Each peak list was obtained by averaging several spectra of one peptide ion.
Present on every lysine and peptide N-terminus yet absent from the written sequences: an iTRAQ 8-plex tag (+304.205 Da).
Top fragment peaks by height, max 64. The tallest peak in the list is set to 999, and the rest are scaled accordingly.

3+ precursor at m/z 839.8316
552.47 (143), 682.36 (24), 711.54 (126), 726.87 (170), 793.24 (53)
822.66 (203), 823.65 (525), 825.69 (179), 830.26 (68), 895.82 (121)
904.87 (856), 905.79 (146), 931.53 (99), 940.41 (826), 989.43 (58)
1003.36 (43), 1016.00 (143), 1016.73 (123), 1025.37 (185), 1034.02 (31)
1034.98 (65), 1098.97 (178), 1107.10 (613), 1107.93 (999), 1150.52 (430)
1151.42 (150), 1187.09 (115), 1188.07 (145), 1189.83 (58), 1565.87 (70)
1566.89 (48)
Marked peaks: 552.47 is y2 +TK, 823.65 is y5 +IAS, 1565.87 is y11, 726.87 is b7^2+, 904.87 is b10^2+ +EII, 940.41 is b11^2+ +A, 1034.02 is b13^2+ +ST, 895.82 is b10-H2O^2+, 1025.37 is b13-H2O^2+, 931.53 is b11-H2O^2+ or b11-NH3^2+, 1566.89 is y11 M+1
Candidates:
#1 TNKPQFQEIIASTK (0.99)
Modifications: only the fixed ones
Theoretical neutral mass: 2516.4731 Da
Explained intensity: 44%
Bond coverage: 7 of 13
Protein's organism: Arabidopsis thaliana
Residues whose order the peaks leave open: T1-K3, P4-Q7, E8-I9

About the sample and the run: The analysed material came from Arabidopsis thaliana. Spectra were acquired by CID fragmentation. The fragment scans are low resolution (about ±0.5 m/z).